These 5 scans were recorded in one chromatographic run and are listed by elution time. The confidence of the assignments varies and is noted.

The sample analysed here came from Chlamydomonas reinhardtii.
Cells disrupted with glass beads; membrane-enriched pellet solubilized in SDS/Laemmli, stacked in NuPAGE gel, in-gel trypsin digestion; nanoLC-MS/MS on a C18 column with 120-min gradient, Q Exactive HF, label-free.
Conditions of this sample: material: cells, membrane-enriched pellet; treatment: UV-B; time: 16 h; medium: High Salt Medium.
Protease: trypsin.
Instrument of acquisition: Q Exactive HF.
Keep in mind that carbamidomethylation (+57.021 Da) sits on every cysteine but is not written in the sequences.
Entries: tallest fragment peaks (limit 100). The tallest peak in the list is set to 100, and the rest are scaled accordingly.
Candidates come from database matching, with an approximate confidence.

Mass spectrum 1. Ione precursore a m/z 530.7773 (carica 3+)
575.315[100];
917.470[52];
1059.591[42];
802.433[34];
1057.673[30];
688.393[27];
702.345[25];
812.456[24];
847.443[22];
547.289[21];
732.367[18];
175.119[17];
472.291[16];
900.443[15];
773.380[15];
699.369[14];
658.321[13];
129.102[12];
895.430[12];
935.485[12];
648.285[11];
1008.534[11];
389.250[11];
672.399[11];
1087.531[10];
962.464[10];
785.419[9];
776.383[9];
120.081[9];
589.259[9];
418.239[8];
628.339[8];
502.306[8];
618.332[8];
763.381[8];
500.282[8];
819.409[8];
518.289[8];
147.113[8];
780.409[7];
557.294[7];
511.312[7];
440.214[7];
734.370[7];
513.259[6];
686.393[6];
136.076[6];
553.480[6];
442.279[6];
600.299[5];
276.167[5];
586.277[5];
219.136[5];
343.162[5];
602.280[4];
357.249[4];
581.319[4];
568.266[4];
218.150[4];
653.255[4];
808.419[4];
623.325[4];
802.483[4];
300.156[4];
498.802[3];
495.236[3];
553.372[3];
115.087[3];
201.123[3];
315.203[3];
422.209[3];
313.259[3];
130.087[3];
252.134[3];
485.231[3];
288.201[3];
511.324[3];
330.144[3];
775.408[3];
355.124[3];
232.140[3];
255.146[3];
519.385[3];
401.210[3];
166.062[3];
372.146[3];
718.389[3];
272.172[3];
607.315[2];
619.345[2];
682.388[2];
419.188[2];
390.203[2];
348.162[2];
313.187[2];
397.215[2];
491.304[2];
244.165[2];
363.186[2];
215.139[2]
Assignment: no peptide assigned

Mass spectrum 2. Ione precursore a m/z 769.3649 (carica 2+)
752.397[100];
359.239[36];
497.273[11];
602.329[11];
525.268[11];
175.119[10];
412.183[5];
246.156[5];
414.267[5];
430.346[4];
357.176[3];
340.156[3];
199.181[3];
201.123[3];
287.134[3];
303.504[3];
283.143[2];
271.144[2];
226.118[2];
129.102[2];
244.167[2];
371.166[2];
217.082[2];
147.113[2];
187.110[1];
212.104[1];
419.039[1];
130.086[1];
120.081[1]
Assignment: unidentified

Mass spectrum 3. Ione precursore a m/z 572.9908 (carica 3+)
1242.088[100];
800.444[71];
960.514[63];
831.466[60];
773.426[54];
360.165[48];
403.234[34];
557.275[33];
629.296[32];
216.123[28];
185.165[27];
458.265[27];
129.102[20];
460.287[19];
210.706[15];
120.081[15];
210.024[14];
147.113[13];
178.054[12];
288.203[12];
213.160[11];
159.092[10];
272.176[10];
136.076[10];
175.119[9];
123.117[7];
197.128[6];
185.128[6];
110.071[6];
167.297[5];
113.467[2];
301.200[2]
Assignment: IVESSLKELAMIAGQK
ID confidence: 85%
Also possible: none
Interpreted peaks:
960.514 y9
831.466 y8
403.234 y4
185.165 a2
129.102 y1-H2O
147.113 y1
213.160 b2

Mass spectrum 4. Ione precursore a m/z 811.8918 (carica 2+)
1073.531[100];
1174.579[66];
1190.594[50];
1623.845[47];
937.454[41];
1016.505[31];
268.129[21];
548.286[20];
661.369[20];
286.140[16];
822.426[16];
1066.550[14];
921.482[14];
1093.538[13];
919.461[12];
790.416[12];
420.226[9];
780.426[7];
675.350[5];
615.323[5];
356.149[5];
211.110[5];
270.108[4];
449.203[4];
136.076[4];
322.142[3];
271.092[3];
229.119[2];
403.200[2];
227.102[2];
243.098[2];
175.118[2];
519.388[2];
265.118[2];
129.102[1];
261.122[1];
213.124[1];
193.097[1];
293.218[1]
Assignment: not identified

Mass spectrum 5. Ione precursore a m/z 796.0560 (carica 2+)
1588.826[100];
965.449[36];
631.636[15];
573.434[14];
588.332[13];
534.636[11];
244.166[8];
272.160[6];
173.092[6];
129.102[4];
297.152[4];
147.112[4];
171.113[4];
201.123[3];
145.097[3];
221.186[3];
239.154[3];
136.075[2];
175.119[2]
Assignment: no confident match